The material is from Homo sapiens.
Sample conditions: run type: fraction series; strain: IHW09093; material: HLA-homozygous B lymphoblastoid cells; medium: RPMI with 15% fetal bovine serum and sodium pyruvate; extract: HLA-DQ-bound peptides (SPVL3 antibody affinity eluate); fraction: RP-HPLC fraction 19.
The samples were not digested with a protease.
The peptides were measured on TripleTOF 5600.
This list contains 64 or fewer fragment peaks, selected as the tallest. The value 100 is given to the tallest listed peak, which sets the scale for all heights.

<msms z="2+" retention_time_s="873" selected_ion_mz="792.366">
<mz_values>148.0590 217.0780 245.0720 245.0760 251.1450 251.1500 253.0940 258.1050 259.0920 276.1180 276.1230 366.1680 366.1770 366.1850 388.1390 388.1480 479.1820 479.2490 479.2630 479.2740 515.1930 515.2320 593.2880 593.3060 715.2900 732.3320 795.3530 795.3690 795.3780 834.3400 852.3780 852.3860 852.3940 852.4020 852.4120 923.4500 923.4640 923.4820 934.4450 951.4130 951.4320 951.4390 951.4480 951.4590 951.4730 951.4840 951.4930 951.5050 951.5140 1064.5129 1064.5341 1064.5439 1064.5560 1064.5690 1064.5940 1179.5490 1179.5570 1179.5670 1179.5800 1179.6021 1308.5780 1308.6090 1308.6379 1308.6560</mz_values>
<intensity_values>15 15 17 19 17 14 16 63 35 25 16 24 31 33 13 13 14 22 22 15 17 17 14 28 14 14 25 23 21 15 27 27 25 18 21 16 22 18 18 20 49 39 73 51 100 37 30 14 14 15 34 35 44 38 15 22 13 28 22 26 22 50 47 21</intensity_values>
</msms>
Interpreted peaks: 148.0590 y1, 251.1500 b2, 258.1050 y2-H2O, 259.0920 y2-NH3, 276.1180 y2, 366.1770 b3, 388.1390 y3-NH3, 479.2630 b4, 593.3060 b5, 732.3320 y6, 795.3690 b7, 852.3860 b8, 923.4640 a9, 951.4480 b9, 1064.5341 b10, 1179.5670 b11, 1308.6090 b12
Best hit: LHDINSDGVLDEQE
Reliability: 99%
Mods: none | Matched intensity: 31% | Cleavages seen: 11 of 13 | From protein: Nucleobindin-1 (NUCB1, Q02818) | Species: Homo sapiens | Measured neutral mass: 1582.717 Da | Order not fixed by the main ion series: L1-H2, S6-D7